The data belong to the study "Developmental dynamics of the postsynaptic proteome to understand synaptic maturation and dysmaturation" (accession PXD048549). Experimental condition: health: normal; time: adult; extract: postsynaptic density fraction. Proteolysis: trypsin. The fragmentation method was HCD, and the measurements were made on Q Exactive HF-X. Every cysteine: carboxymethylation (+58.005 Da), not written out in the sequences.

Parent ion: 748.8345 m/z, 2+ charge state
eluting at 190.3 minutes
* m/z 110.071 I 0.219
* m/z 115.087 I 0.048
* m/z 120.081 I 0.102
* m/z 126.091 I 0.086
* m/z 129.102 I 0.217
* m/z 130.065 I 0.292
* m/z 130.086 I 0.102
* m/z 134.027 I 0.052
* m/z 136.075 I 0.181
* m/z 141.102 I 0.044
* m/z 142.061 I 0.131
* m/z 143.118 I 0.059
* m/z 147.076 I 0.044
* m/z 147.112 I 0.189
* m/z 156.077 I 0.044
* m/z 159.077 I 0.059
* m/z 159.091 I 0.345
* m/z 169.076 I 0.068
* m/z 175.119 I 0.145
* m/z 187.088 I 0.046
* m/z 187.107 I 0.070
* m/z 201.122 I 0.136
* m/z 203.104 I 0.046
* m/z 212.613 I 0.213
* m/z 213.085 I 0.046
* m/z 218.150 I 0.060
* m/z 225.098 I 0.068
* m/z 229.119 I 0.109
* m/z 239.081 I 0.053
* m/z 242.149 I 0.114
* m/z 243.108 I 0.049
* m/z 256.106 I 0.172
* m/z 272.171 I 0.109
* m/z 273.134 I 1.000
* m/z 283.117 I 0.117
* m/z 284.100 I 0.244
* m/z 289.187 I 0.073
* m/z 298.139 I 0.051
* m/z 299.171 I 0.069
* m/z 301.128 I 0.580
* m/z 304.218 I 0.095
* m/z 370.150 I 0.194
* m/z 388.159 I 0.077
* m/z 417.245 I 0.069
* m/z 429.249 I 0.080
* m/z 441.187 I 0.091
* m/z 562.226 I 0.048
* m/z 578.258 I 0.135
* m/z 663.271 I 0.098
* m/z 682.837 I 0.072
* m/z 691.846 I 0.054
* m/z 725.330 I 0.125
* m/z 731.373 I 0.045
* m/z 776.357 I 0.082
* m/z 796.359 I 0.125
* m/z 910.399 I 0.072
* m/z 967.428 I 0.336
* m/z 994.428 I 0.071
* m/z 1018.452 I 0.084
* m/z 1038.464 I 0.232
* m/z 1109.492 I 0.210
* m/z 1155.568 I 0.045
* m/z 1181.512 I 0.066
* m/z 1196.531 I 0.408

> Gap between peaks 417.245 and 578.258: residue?
Peak-to-peak difference 161.013; matches cysteine (C) with carboxymethylation, residue mass 161.015.

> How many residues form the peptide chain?
14 amino acid residues.

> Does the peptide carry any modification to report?
Negative.

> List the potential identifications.
  NWSAAGNAFCQAAK: confident, 99%

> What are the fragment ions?
120.08 F immonium; 129.10 y1-H2O; 130.09 y1-NH3; 147.11 y1; 159.08 int SA; 159.09 W immonium; 201.12 y2-NH3; 218.15 y2; 243.11 int AGN; 273.13 a2; 283.12 b2-H2O; 284.10 b2-NH3; 289.19 y3; 301.13 b2; 370.15 b3-H2O; 388.16 b3; 417.25 y4; 441.19 b4-H2O; 578.26 y5; 725.33 y6; 796.36 y7; 910.40 y8; 967.43 y9; 1038.46 y10; 1109.49 y11; 1196.53 y12